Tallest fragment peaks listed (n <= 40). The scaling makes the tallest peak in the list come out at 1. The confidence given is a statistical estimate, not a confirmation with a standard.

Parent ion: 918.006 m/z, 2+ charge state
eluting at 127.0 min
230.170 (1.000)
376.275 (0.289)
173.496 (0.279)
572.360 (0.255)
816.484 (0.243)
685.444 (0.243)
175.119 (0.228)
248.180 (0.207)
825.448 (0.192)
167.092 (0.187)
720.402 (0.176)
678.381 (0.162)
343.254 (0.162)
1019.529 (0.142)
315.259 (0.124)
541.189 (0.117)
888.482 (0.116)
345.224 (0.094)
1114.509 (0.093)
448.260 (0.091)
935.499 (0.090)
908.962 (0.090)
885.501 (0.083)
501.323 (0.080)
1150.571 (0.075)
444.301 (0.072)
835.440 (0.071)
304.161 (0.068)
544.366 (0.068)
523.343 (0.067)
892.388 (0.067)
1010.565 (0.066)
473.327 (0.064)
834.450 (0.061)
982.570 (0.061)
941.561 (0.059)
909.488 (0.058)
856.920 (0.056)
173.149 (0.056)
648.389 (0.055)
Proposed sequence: (tmt)-LTGAIMH(cam)FGNMK(tmt)
P(correct): 0.90
Close rivals: none in contention
Formula: C76[13C]8H137N19[15N]2O20S2
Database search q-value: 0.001
Observed mass: 1833.997 Da
Fragment assignments:
376.275 y1
678.381 y4
825.448 y5
1019.529 y6
1150.571 y7
343.254 b1
444.301 b2
501.323 b3
572.360 b4
685.444 b5
816.484 b6
1010.565 b7
315.259 a1
473.327 a3
544.366 a4
982.570 a7
909.488 precursor-NH3^2
230.170 intact tag

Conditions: In terms of species, the sample is from Sus scrofa domesticus. Experimental condition: strain: Large White; material: myocardial tissue. Peptides were generated by digestion with trypsin. Data were collected with HCD fragmentation on Orbitrap Fusion.